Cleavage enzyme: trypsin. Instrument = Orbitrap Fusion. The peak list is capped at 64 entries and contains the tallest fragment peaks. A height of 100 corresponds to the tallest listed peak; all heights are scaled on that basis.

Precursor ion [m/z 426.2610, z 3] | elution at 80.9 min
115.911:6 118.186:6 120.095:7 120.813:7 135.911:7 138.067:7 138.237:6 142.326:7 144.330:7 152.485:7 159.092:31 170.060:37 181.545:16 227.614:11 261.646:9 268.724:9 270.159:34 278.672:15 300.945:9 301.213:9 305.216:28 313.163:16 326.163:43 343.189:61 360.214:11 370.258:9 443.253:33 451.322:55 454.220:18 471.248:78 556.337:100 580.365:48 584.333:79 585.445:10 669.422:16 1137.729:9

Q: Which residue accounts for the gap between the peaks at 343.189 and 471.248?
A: A gap of 128.059 fits glutamine (Q), residue mass 128.059.

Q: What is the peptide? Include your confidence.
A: WRQLIEK[TMTpro]
Confidence: 99%

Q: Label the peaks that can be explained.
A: a4+ = 556.34, b4+ = 584.33, b3+ = 471.25, b2+ = 343.19, y1+ = 451.32, y2+ = 580.37, b2-NH3+ = 326.16, a3+ = 443.25, Imm-W = 159.09, intact tag = 305.22, b3-NH3+ = 454.22, b3-NH3++ = 227.61

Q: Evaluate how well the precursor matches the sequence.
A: With a calculated m/z of 426.2614, the error comes to -1.0 ppm.